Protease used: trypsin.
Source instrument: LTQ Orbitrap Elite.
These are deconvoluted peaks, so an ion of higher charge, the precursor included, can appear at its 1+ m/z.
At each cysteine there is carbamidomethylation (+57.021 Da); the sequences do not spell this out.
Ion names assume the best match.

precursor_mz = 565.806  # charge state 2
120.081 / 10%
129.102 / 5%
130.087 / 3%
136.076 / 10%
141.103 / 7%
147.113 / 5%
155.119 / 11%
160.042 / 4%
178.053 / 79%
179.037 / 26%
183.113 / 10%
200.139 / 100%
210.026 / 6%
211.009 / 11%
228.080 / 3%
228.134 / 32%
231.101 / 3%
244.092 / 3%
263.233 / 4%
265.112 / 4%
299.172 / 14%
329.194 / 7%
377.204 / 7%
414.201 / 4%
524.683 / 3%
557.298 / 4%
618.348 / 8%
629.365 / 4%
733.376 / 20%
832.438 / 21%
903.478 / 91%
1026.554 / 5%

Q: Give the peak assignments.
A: y1 147.113 | y3 377.204 | y5 618.348 | y6 733.376 | y7 832.438 | y8 903.478 | b2 228.134 | b3 299.172 | y1-H2O 129.102 | y1-NH3 130.087 | a2 200.139 | precursor-NH3^2 557.298 | internal-DQ 244.092 | internal-AVDQ 414.201

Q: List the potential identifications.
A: NIAVDQLTEK - 0.99